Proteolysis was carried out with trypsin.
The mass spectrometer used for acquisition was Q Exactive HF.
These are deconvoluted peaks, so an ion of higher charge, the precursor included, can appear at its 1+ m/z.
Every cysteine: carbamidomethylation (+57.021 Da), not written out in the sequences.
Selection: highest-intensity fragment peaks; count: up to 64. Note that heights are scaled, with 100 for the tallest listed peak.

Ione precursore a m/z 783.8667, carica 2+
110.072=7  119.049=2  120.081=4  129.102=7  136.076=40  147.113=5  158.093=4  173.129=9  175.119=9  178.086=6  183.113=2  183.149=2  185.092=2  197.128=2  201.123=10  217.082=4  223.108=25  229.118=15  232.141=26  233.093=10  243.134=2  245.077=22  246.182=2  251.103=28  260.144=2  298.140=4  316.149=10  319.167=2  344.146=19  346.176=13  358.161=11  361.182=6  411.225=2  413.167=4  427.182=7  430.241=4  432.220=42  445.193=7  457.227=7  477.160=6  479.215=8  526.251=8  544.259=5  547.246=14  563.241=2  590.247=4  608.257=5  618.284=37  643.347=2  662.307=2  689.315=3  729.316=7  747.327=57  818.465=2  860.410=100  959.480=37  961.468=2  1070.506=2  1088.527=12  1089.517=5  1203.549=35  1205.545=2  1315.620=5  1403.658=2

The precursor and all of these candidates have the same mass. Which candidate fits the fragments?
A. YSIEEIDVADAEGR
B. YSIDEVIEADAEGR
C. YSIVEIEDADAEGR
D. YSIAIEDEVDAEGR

Choice B (YSIDEVIEADAEGR).

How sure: confident
Annotated peaks: 860.410 y8 | 747.327 y7 | 432.220 y4 | 136.076 imm Y | 618.284 y6 | 959.480 y9 | 1203.549 y11 | 251.103 b2 | 232.141 y2 | 223.108 a2 | 245.077 internal DE | 344.146 internal DEV | 229.118 internal ID | 547.246 y5 | 346.176 b3-H2O | 1088.527 y10 | 358.161 internal IDE | 316.149 internal SID | 201.123 internal SI | 233.093 b2-H2O | 173.129 internal SI-CO | 175.119 y1 | 479.215 b4 | 445.193 internal SIDE | 729.316 y7-H2O | 457.227 internal IDEV | 361.182 y3 | 608.257 b5 | 590.247 b5-H2O | 158.093 y1-NH3 | 217.082 internal DE-CO | 298.140 internal SID-H2O | 689.315 b6-H2O | 183.113 internal SI-H2O | 1070.506 y10-H2O | 1403.658 y13 | 243.134 internal IE